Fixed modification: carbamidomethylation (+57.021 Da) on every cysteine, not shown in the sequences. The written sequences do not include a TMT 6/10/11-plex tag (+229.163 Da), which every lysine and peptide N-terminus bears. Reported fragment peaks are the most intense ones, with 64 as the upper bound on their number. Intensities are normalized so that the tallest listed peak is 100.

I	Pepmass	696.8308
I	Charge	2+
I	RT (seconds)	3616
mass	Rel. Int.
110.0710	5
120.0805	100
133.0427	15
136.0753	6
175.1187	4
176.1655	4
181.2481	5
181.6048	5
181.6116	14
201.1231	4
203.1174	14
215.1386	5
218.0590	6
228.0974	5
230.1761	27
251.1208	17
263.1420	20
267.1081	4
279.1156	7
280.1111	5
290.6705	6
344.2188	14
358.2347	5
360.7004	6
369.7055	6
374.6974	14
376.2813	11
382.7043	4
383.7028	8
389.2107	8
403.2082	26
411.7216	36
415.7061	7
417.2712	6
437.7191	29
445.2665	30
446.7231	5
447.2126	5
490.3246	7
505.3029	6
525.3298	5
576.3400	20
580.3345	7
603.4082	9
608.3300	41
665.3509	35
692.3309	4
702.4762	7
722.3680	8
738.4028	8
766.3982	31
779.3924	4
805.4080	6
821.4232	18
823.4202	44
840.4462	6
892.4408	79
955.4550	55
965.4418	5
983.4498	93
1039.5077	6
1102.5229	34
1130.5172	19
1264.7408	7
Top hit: NTYGTGCFML, 99%
Modifications: only the fixed ones
Calculated mass: 1391.6416 Da
Precursor error: +3.9 ppm
Explained intensity: 56%
Neutral mass: 1391.647 Da
Cleavage: one end was not made by the enzyme
Order taken from the database: M9-L10
Matched peaks: 120.08 is immonium F | 133.04 is immonium C(cam) | 136.08 is immonium Y | 218.06 is int GC | 251.12 is int FM-CO | 263.14 is y2 | 279.12 is int FM | 344.22 is b1 | 417.27 is a2 | 445.27 is b2 | 580.33 is a3 | 608.33 is b3 | 665.35 is b4 | 738.40 is a5 | 766.40 is b5 | 805.41 is b6-H2O | 823.42 is b6 | 955.46 is a7 | 965.44 is b7-H2O | 983.45 is b7 | 1102.52 is a8 | 1130.52 is b8

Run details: The sample originates from Escherichia coli. Protease for the digest: trypsin. The instrument was Orbitrap Fusion, and the fragmentation method was HCD.